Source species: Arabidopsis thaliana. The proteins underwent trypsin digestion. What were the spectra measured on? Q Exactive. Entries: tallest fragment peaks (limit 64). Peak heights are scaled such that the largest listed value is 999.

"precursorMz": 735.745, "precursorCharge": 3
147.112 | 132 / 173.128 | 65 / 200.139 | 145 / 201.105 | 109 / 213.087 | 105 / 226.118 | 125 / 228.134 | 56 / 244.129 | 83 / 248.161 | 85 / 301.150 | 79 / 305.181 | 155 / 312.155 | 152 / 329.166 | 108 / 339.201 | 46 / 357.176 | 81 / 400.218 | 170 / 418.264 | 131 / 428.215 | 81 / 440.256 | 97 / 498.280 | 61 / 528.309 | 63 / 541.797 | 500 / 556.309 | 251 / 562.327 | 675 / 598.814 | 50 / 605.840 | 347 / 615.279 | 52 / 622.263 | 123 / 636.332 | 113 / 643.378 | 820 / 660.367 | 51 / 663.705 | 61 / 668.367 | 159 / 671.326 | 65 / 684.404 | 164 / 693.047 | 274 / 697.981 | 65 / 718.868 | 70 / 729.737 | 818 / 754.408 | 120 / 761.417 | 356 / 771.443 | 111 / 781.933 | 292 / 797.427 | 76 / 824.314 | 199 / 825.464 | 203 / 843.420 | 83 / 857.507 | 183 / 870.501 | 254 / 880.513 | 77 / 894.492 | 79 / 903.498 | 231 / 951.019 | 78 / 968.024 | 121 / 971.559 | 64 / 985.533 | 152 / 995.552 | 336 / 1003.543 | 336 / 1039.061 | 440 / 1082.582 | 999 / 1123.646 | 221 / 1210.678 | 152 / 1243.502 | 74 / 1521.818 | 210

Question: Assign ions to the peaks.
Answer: y1 147.11, y2 248.16, y3 305.18, y4 418.26, y6 643.38, y7 771.44, y8 870.50, y9 985.53, y10 1082.58, y10²⁺ 541.80, y11 1210.68, y11²⁺ 605.84, y14 1521.82, y14²⁺ 761.42, y15²⁺ 825.46, y17²⁺ 903.50, y18²⁺ 968.02, y19²⁺ 1003.54, y20²⁺ 1039.06, y20³⁺ 693.05, b2 200.14, b4 400.22, b6 556.31, b7 684.40, b9 880.51, b10 995.55, b10²⁺ 498.28, b11 1123.65, b11²⁺ 562.33, b13²⁺ 668.37, b15²⁺ 781.93, b17²⁺ 894.49, b18²⁺ 951.02, y5-H2O 528.31, y7-NH3 754.41, precursor-H2O³⁺ 729.74, internal-PD 213.09, internal-QP 226.12, internal-VQ 228.13, internal-DK 244.13, internal-PVD 312.16, internal-PQL 339.20, internal-AEGV 357.18

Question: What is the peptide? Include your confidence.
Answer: KAAEGVKPVDKPDVQPQLGTK
Confidence: high